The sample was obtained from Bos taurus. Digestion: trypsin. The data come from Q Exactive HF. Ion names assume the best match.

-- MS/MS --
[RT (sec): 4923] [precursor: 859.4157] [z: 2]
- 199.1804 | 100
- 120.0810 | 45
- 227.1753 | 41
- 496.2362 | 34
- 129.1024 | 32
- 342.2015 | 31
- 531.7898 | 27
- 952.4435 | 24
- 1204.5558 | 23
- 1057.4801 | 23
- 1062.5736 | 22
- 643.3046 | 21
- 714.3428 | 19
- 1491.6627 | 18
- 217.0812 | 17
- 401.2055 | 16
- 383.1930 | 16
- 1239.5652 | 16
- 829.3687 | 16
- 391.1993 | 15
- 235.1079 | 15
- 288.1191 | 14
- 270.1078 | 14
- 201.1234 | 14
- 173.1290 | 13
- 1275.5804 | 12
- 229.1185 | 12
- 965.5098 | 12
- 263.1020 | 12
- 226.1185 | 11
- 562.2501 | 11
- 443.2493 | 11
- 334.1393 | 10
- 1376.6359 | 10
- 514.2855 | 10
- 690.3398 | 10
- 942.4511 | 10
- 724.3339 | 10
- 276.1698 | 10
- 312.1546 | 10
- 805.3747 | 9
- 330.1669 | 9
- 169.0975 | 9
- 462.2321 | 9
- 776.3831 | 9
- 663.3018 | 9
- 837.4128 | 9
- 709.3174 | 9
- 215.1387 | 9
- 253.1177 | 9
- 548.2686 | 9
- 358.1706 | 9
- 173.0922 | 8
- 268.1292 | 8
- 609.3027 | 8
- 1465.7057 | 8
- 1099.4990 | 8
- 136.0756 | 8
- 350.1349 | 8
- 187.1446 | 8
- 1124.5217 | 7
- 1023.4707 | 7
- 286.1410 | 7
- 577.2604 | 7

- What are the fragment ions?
  253.12  y2 +FS
496.24  y4 +KN[Deamidated]
643.30  y5 +F
714.34  y6 +A
829.37  y7 +D
942.45  y8 +L
1057.48  y9 +D
1204.56  y10 +F
1275.58  y11 +A
1376.64  y12 +T
1491.66  y13 +D
227.18  b2 +LL
342.20  b3 +D
443.25  b4 +T
514.29  b5 +A
776.38  b7 +FD
1465.71  b13
235.11  y2-H2O
350.13  y3-H2O
199.18  a2
173.09  internal TA
201.12  internal LD-CO
217.08  internal DT
229.12  internal LD
263.10  internal FD
270.11  internal DTA-H2O
276.17  internal FK
288.12  internal DTA
312.15  internal LDT-H2O
330.17  internal LDT
334.14  internal AFD
391.20  internal FKN[Deamidated]
462.23  internal DAFK
120.08  F immonium

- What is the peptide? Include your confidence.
  1) LLDTAFDLDAFKN[Deamidated]FS (prob. 0.99)